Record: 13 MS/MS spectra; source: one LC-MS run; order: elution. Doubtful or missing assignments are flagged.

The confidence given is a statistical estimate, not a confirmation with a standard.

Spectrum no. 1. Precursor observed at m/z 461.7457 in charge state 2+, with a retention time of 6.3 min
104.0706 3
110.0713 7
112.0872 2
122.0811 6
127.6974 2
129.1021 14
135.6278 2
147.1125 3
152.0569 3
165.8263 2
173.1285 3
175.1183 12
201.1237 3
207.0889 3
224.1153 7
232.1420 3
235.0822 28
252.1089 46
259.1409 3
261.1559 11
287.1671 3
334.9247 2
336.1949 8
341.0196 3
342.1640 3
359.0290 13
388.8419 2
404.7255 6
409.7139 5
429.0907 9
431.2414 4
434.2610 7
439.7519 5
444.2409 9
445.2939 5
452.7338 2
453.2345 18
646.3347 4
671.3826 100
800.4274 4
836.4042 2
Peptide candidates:
* NHPEAAKR (70%)
* another sequence or form (30%)
Assigned peaks:
H immonium	110.0713
R-NH3 immonium	112.0872
y1+	175.1183
a2+	224.1153
b2-NH3+	235.0822
b2+	252.1089
y6++	336.1949
y7++	404.7255
prec-NH3++	453.2345
y6+	671.3826

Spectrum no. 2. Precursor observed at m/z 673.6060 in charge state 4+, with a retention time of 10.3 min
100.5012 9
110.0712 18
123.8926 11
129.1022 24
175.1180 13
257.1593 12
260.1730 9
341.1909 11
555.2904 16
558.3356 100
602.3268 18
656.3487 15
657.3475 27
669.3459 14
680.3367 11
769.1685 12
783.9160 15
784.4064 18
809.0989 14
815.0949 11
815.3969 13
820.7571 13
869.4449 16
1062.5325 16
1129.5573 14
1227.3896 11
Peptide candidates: no confident match

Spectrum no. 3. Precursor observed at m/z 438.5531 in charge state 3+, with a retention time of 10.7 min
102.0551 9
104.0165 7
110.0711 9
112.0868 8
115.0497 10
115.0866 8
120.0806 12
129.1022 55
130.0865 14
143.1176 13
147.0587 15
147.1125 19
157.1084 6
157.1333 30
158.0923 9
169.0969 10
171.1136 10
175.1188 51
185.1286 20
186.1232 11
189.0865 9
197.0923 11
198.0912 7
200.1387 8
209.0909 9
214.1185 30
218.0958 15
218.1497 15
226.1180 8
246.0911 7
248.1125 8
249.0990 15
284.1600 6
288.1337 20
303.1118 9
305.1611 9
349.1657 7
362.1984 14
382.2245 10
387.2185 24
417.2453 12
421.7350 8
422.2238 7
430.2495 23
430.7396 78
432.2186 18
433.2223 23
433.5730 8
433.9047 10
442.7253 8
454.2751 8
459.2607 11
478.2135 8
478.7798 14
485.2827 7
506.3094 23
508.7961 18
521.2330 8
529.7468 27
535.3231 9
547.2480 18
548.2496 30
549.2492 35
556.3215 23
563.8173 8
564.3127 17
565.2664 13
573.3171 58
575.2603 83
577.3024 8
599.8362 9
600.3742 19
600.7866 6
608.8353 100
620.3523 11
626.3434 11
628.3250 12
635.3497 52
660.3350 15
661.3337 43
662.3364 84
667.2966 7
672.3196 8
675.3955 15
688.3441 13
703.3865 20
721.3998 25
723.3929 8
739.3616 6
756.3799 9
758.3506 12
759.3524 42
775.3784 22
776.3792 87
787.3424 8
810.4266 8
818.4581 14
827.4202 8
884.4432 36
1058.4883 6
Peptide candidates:
* LAQPNEAASAGER (50%)
* another sequence or form (50%)
Assigned peaks:
E immonium	102.0551
R-NH3 immonium	112.0868
y1-H2O+	157.1084
a2+	157.1333
y1-NH3+	158.0923
y1+	175.1188
b2+	185.1286
y4+	432.2186
y11++	565.2664
y12++	600.7866
y7+	661.3337

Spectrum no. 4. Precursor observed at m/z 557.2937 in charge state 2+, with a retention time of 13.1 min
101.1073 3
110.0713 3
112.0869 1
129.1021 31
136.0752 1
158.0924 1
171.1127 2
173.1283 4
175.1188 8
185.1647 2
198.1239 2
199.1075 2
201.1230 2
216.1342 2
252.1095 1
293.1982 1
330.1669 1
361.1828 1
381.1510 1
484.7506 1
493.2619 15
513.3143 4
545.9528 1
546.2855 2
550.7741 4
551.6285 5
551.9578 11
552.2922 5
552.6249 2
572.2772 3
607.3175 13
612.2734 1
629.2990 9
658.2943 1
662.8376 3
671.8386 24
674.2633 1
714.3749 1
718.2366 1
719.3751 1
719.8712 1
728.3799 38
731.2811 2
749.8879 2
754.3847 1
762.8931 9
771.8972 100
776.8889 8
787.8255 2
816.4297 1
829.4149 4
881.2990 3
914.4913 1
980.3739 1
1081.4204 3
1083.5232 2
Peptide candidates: no peptide assigned

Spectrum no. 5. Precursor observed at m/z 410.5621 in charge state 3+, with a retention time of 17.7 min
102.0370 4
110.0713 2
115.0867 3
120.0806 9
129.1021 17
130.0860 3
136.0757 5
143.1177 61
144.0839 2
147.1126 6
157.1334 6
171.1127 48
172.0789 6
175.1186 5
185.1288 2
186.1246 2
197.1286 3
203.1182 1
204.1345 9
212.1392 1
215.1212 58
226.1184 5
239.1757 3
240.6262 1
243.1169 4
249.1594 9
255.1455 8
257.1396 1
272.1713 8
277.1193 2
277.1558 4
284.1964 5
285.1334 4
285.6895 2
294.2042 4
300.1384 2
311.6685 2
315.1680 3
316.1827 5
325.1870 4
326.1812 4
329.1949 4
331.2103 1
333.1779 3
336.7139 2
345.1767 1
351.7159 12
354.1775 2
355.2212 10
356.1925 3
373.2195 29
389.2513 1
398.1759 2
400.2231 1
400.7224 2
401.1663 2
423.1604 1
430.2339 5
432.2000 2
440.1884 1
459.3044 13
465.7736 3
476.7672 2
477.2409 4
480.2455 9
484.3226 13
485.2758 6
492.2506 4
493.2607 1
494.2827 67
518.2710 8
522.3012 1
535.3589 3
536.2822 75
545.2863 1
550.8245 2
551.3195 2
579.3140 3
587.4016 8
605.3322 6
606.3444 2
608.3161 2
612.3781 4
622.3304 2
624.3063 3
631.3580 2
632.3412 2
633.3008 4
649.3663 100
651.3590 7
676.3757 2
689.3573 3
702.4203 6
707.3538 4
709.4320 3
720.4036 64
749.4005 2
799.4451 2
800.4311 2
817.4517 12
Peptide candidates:
* ELKKEGAVPCR (25%)
* another sequence or form (75%)
Assigned peaks:
y1+	175.1186
y8++	430.2339
b9++	476.7672
y9-H2O++	485.2758
y9++	494.2827
y5+	545.2863
y10++	550.8245

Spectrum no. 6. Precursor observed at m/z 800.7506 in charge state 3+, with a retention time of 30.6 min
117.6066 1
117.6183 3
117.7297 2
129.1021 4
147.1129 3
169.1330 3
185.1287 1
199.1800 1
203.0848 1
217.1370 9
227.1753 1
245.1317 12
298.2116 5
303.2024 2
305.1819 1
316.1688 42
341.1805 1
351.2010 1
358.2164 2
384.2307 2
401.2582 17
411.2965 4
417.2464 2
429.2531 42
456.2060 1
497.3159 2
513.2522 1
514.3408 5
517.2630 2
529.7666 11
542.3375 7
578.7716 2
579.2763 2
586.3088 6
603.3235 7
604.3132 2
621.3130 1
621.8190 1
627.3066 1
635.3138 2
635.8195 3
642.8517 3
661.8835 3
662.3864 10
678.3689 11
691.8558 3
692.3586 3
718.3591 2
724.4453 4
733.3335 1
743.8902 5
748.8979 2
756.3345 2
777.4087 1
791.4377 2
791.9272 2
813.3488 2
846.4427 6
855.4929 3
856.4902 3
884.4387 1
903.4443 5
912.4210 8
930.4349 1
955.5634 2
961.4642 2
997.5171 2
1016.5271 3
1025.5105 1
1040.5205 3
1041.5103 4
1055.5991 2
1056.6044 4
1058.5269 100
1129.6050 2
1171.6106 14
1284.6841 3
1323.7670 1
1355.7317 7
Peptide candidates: unassigned
Some peaks fit a peptide that may have been co-isolated: IMALIPDKDWNGVK (2+), giving y1+ 147.1129, b2+ 245.1317, y3+ 303.2024, b3+ 316.1688, y4+ 417.2464, b4+ 429.2531, b5+ 542.3375, y5+ 603.3235, y7+ 846.4427, y9+ 1058.5269, y10+ 1171.6106, y12+ 1355.7317

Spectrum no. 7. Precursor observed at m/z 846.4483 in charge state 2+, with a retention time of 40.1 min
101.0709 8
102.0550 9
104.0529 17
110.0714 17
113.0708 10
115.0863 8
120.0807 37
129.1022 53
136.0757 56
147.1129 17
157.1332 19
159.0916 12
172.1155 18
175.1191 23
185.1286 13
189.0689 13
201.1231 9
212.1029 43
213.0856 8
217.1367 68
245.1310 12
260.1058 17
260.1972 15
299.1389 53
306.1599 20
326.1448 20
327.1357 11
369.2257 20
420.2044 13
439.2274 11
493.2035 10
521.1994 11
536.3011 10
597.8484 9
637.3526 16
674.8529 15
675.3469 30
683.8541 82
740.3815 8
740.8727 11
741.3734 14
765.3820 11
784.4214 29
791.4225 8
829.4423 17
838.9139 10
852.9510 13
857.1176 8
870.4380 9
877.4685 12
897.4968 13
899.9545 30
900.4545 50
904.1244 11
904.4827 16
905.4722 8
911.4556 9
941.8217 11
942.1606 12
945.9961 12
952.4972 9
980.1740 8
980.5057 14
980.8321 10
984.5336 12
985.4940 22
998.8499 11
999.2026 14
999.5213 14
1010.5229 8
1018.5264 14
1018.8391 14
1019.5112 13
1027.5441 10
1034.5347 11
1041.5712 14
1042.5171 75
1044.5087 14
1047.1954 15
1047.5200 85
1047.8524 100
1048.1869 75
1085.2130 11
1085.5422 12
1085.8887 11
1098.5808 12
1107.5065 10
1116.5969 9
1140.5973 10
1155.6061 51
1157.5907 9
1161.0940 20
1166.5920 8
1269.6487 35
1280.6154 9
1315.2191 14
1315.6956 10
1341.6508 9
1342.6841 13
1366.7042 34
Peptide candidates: no reliable match

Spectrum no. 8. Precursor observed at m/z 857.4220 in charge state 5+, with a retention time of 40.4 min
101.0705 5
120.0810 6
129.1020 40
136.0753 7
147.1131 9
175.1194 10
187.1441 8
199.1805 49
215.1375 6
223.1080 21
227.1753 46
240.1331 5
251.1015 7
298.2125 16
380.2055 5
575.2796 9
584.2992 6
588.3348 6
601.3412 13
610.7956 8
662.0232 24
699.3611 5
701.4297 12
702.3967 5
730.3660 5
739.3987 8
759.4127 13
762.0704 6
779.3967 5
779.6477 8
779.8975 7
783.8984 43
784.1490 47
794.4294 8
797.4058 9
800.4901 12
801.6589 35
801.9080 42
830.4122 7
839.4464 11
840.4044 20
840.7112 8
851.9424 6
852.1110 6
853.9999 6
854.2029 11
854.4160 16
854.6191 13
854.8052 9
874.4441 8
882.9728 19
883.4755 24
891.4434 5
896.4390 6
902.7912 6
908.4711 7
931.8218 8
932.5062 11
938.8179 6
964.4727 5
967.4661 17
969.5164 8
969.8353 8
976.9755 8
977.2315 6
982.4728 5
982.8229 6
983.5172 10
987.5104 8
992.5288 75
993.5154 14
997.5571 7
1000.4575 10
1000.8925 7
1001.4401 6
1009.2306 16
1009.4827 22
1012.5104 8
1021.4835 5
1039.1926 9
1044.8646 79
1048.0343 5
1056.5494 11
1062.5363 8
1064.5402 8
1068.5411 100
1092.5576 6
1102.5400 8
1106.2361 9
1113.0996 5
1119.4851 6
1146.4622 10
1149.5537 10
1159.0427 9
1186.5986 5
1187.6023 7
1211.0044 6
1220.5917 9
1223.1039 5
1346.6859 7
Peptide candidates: unassigned

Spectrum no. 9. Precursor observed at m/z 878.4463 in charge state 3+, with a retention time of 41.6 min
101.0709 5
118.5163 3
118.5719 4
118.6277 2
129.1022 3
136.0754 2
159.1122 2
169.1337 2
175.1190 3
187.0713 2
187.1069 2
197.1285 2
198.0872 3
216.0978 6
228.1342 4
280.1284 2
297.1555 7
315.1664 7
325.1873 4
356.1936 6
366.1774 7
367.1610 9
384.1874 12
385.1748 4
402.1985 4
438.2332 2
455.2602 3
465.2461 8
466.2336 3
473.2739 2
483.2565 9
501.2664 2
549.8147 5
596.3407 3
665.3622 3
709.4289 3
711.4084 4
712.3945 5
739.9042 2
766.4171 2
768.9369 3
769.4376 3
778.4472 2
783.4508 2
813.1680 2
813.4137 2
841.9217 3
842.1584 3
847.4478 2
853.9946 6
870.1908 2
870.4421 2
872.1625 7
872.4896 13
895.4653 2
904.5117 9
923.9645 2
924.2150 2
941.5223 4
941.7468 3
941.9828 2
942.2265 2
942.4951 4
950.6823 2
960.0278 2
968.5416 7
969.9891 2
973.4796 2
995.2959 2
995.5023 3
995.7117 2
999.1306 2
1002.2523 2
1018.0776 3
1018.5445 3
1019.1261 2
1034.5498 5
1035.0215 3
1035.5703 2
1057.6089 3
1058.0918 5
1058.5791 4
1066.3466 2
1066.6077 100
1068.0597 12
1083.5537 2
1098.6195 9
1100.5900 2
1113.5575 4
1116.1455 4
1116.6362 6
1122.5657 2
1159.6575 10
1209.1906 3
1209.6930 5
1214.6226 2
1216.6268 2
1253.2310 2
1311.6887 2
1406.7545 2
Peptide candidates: unassigned

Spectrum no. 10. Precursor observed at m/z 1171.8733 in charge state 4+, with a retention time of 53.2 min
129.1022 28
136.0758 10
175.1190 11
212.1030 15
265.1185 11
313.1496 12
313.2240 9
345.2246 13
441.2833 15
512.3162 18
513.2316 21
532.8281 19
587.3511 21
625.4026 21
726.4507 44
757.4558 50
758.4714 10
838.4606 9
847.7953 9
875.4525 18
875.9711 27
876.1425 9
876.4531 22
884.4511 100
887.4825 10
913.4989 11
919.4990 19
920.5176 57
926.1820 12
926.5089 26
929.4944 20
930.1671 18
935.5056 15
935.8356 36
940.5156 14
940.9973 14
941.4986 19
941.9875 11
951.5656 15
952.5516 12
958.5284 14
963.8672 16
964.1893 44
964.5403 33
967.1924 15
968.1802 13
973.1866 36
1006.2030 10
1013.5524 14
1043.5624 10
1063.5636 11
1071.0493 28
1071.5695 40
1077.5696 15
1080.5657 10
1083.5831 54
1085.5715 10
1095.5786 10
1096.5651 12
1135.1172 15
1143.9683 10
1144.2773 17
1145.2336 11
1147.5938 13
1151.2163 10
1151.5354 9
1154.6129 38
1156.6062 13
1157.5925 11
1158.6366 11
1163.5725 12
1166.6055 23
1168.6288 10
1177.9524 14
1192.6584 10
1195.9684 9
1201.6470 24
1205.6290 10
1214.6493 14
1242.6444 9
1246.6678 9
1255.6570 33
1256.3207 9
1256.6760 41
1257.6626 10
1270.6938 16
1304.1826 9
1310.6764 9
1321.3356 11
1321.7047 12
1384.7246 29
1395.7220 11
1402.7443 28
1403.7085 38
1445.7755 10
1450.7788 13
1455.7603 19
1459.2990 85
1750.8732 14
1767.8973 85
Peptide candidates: not identified

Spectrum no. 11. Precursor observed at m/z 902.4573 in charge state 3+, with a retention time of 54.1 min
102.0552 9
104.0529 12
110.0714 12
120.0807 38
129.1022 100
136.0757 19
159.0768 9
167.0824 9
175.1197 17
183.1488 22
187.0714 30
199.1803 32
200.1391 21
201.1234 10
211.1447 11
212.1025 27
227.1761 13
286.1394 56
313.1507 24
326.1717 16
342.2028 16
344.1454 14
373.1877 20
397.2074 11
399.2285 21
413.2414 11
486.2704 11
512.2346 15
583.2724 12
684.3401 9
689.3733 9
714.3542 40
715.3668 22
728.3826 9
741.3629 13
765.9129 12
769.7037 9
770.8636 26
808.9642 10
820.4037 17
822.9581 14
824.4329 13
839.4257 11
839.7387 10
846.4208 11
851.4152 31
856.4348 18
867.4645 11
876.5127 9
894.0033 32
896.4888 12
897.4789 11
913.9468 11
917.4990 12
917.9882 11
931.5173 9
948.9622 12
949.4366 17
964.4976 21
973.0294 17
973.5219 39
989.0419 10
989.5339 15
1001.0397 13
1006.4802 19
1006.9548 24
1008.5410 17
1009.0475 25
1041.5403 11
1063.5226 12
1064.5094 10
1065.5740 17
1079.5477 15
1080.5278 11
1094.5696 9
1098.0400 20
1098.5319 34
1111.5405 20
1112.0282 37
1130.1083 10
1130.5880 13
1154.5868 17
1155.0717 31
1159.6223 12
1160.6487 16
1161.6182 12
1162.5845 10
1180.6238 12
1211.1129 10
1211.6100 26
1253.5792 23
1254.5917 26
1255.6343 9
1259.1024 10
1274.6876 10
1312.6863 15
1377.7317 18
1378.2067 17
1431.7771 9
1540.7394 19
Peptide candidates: no confident match

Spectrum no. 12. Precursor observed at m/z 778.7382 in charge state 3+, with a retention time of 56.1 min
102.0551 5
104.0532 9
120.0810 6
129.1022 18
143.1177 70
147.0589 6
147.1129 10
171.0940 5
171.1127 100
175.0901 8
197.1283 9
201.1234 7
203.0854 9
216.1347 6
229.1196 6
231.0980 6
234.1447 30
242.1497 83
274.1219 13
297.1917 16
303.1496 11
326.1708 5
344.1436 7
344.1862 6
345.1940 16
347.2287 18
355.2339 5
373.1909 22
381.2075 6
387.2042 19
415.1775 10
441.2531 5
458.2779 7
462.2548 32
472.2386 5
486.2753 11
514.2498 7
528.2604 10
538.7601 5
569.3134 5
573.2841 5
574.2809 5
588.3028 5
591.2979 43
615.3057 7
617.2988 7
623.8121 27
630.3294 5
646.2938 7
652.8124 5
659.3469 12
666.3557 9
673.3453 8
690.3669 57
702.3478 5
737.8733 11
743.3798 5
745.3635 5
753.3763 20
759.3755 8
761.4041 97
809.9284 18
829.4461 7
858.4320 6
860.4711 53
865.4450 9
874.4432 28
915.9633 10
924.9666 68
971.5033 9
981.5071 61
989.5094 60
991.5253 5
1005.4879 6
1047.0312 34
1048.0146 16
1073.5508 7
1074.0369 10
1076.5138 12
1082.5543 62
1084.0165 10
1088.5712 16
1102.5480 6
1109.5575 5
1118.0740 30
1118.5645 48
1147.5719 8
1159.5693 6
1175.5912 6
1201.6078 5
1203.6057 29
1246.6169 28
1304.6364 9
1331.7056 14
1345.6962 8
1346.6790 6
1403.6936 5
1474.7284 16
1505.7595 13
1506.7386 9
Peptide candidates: no confident match

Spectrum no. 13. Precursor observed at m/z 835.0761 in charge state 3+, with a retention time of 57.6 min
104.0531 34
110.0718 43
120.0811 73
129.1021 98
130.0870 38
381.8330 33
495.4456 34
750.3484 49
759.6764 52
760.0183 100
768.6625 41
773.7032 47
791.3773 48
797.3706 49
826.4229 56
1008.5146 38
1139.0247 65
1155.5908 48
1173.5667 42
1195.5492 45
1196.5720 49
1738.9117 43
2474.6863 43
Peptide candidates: unidentified

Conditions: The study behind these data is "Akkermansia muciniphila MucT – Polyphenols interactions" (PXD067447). Taxon: Akkermansia muciniphila ATCC BAA-835. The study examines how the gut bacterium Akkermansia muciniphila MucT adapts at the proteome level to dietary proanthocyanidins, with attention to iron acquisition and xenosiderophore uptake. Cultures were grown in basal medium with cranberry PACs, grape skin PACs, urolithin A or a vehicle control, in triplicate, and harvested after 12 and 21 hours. Recorded for this sample: strain: MucT (ATCC BAA-835); material: cells; medium: basal medium; treatment: vehicle control; time: 12 h. The peptides come from proteins digested with trypsin. Tandem mass spectra were obtained on Orbitrap Exploris 480 by means of HCD fragmentation.